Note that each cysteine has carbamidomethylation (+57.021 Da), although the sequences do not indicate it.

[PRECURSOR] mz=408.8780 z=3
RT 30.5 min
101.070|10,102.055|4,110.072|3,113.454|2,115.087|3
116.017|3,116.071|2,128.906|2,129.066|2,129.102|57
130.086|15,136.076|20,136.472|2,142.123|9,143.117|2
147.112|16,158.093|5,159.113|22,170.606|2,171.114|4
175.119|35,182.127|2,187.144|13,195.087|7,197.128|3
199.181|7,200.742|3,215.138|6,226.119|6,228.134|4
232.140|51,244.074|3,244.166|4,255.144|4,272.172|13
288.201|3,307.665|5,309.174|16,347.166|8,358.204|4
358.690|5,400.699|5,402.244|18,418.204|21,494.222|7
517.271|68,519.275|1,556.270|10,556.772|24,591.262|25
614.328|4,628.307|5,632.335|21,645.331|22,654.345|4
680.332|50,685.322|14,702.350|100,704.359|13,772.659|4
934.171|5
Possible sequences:
1. ITSDKYVADGR (prob. 99%)
Mods: none
Elemental formula: C52H85N15O19
Calculated monoisotopic mass: 1223.6146 Da
Bonds covered: 8 of 10
Neutral mass: 1223.612 Da
Order taken from the database: S3-K5
What each peak is: y5 (517.271); y2 (232.140); y6 (680.332); y1 (175.119); y4 (418.204); Y immonium (136.076); a2 (187.144); y10++ (556.270); y3 (347.166); int SDKY (494.222); b2 (215.138); y1-NH3 (158.093); b2-H2O (197.128)

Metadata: The analysed material came from Drosophila melanogaster. Recorded for this sample: strain: w1118; material: sperm from seminal vesicles; time: 7 days old; medium: cornmeal medium. Protein digestion was performed with trypsin. What were the spectra measured on? Q Exactive.